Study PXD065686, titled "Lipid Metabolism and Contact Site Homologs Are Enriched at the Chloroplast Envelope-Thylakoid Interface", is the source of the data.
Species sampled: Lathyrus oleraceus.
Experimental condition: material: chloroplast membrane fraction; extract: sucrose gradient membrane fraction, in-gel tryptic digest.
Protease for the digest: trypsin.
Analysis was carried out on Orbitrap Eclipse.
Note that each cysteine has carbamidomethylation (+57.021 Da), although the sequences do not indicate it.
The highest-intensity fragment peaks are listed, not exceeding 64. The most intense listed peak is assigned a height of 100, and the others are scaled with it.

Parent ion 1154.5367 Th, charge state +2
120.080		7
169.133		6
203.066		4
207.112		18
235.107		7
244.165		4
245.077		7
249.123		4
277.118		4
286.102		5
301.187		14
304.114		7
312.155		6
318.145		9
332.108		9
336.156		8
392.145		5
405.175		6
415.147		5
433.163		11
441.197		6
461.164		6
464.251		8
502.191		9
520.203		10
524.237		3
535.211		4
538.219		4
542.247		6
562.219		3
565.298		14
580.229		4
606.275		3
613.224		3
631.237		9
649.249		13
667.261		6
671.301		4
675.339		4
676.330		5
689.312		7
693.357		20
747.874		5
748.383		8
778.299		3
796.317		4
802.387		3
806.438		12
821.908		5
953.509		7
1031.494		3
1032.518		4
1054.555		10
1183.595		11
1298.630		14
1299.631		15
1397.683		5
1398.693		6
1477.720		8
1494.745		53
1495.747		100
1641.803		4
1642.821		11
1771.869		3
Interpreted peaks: {"y2 +PK": 244.165, "y3 +G": 301.187, "y4 +Y": 464.251, "y5 +T": 565.298, "y6 +Q": 693.357, "y7 +I": 806.438, "y8 +F": 953.509, "y9 +T": 1054.555, "y10 +E": 1183.595, "y11 +D": 1298.630, "y12 +V": 1397.683, "y13 +P": 1494.745, "y13++": 747.874, "y14 +F": 1641.803, "b2 +SF": 235.107, "b3 +T": 336.156, "b5 +SD": 538.219, "b6 +E": 667.261, "y6-H2O": 675.339, "y6-NH3": 676.330, "y13-NH3": 1477.720, "b3-H2O": 318.145, "b4-H2O": 405.175, "b5-H2O": 520.203, "b6-H2O": 649.249, "b7-H2O": 796.317, "a2": 207.112, "SD internal": 203.066, "DE internal": 245.077, "FT internal": 249.123, "EF internal": 277.118, "TSD-H2O internal": 286.102, "TSD internal": 304.114, "PVD internal": 312.155, "SDE internal": 332.108, "DEF internal": 392.145, "PVDE internal": 441.197, "PVDET internal": 542.247, "PVDETF internal": 689.312, "immonium F": 120.080, "y11 M+1": 1299.631, "y12 M+1": 1398.693}
Best match: SFTSDEFPVDETFIQTYGPK
Estimated confidence: firm
Chemical formula: C106H150N22O36
Calculated monoisotopic mass: 2307.0583 Da
Error: +0.2 ppm
Share of listed intensity explained: 64%
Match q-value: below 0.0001
Source protein: Protein PLASTID TRANSCRIPTIONALLY ACTIVE 10 (KIW84_054056, A0A9D5AHM6)
Location: 70-89
Neutral mass: 2307.059 Da